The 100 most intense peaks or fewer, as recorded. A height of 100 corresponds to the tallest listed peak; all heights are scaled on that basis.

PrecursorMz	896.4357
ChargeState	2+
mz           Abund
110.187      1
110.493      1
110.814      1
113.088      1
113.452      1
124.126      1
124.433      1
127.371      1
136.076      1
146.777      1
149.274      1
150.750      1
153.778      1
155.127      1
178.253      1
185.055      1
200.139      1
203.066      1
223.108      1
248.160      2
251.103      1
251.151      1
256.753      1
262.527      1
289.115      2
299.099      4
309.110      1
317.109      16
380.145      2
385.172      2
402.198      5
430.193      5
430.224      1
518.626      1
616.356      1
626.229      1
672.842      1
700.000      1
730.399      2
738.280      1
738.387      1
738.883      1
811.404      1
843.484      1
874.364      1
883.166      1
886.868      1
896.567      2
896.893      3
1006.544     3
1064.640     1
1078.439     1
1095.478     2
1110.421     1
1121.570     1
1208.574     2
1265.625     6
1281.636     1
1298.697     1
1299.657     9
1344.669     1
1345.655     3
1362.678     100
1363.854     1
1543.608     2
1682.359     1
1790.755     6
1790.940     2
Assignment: DSNIPGSDYINANYIK(+8.01), probability 90%
Mods: a heavy SILAC label on K16; Chemical formula: C72[13C]6H118N18[15N]2O28; Monoisotopic mass: 1790.8566 Da; Precursor error: +0.1 ppm; Share of listed intensity explained: 75%; Protein match: Tyrosine-protein phosphatase non-receptor type 6 (PTPN6, P29350); Organism: Homo sapiens; Precursor neutral mass: 1790.857 Da; Residues the ladder does not order: D1-S2, G6-S7, A12-I15
Peak assignments: imm(Y) = 136.076, y1 = 155.127, b2-18 = 185.055, b2 = 203.066, a3 = 289.115, b3-18 = 299.099, b3 = 317.109, a4 = 402.198, b4 = 430.193, y5 = 616.356, y12-18^2+ = 672.842, y6 = 730.399, y13^2+ = 738.387, y13^2+ isotope = 738.883, y7 = 843.484, y8 = 1006.544, y9 = 1121.570, y11 = 1265.625, y12-18 = 1344.669, y12-17 = 1345.655, y12 = 1362.678

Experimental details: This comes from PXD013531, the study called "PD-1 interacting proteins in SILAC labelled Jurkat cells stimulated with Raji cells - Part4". The origin of the sample is Homo sapiens. Sample conditions: strain: Jurkat T cells with heavy-labelled Raji B cells; material: PD-1-OST affinity-purified complexes from cell lysate; extract: Strep-Tactin affinity purification. Proteins were cut into peptides with trypsin. Data acquired on Orbitrap Fusion Lumos. These are deconvoluted peaks, so an ion of higher charge, the precursor included, can appear at its 1+ m/z.